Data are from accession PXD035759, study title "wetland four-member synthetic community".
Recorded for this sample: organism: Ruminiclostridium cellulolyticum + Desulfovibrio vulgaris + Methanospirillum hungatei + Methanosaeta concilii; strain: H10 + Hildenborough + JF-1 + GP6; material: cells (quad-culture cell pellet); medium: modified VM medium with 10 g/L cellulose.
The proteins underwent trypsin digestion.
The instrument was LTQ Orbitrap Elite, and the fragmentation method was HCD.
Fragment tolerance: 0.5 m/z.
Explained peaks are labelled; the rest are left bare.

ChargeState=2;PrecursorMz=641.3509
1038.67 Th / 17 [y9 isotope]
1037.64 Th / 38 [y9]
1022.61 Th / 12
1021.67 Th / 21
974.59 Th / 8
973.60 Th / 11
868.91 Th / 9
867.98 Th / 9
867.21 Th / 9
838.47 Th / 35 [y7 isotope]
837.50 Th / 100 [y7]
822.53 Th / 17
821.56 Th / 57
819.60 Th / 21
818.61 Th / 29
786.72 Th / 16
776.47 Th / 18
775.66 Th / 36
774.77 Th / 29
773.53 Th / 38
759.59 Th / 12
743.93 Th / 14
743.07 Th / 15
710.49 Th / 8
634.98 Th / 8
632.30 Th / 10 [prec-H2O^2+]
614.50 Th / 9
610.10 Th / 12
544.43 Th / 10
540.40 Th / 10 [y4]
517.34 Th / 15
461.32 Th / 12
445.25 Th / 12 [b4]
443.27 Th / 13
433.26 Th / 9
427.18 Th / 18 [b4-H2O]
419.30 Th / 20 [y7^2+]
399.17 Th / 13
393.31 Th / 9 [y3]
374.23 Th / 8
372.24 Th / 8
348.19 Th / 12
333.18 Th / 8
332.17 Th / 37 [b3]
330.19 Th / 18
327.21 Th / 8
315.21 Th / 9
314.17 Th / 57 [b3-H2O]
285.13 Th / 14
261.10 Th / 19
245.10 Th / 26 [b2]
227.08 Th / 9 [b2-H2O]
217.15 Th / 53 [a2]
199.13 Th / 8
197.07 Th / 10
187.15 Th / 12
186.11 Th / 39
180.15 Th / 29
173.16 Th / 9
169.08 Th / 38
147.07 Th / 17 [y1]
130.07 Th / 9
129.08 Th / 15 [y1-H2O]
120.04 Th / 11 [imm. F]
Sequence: IMSIPTVM[+15.9949]VFK - 99%
Mass error: -0.0 ppm
Share of listed intensity explained: 40%
Bond coverage: 6 of 10
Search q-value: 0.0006
Taxon: Ruminiclostridium cellulolyticum
Observed mass: 1280.687 Da